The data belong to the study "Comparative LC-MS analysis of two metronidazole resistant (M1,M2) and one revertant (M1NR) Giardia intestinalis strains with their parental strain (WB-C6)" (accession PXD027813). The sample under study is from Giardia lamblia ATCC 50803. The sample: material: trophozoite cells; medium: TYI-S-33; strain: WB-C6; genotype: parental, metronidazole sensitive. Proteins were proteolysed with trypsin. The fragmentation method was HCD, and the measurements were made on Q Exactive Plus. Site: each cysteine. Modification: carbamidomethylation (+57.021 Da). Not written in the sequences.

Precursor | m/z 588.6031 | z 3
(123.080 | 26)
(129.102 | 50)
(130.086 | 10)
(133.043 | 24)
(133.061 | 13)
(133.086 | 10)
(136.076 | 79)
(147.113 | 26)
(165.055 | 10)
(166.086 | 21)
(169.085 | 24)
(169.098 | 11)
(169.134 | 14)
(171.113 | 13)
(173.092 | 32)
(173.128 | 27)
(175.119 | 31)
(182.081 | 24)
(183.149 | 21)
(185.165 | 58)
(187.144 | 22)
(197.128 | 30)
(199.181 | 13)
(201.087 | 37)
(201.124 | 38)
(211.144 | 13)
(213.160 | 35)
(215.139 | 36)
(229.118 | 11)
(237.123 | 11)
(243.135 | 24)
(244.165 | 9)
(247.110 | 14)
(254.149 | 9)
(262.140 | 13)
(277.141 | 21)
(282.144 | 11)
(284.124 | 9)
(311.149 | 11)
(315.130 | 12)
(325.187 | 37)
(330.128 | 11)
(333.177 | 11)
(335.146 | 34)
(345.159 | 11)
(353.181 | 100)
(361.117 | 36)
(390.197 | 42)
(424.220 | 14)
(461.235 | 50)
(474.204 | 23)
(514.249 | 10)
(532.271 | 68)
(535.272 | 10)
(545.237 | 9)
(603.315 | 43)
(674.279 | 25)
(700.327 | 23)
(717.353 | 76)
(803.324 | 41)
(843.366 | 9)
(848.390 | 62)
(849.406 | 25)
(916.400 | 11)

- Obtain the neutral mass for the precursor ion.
  From (m/z − 1.00728) × 3 we get 1762.787 Da.

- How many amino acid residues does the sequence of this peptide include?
  Residue count: 17.

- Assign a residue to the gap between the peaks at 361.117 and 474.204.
  Measured gap 113.087 versus residue mass 113.084: a match to leucine or isoleucine (L/I).

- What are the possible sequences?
  AECLAEEIMNAAAGADK
Estimated confidence: near certain

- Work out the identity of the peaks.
  717.353 y8+, 532.271 y6+, 848.390 y9+, 129.102 y1-H2O+, 461.235 y5+, 603.315 y7+, 390.197 y4+, 803.324 b7+, 201.087 b2+, 361.117 b3+, 173.092 a2+, 147.113 y1+, 674.279 b6+, 133.043 immonium C(cam), 474.204 b4+, 700.327 y8-NH3+, 262.140 y2+, 315.130 internal AGAD, 333.177 y3+, 330.128 internal AEE, 345.159 internal CLA, 916.400 b8+, 130.086 y1-NH3+, 545.237 b5+

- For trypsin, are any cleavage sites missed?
  No, none.